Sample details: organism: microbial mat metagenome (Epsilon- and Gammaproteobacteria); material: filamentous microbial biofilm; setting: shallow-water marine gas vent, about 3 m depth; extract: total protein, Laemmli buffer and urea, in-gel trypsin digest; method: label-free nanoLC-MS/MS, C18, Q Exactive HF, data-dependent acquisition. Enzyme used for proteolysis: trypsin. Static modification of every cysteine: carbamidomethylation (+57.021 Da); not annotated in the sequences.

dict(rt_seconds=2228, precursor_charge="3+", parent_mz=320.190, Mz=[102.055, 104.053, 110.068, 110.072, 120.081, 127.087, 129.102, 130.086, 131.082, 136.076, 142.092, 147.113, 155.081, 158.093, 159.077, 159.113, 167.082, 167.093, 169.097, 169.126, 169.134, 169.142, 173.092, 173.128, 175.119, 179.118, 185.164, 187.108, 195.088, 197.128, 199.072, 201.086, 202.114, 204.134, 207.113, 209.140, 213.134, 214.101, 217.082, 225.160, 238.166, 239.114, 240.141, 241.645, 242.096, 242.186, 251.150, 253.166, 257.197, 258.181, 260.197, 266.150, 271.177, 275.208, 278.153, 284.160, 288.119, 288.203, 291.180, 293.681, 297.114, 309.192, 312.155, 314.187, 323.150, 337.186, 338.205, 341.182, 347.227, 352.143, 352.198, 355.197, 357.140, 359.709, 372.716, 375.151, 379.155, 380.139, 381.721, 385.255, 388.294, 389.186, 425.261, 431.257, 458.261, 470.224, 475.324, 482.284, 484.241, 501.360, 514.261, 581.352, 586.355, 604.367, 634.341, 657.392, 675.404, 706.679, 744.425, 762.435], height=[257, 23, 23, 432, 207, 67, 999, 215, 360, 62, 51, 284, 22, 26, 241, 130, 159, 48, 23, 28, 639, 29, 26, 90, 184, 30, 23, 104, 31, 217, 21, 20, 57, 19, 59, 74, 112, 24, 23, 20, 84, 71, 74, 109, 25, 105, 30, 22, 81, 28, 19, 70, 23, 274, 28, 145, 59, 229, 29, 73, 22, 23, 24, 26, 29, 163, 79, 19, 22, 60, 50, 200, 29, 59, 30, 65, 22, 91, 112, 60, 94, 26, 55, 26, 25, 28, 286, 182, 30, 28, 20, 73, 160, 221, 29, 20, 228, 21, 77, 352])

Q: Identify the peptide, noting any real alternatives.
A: (ac)-QLAESLKK
Confidence: 95%

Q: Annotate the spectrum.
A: immonium E (102.055) | y1-H2O (129.102) | y1-NH3 (130.086) | y1 (147.113) | y4²⁺ (238.166) | y2-H2O (257.197) | y2-NH3 (258.181) | b2-H2O (266.150) | y2 (275.208) | b2 (284.160) | internal AES (288.119) | y5-H2O²⁺ (293.681) | prec-H2O³⁺ (314.187) | b3-H2O (337.186) | y6²⁺ (338.205) | b3 (355.197) | y3 (388.294) | internal ESLK (458.261) | y4 (475.324) | b4 (484.241) | y5-H2O (586.355) | y5 (604.367) | y6-H2O (657.392) | y6 (675.404)

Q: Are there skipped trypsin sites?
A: 1; cleavage was missed after K7.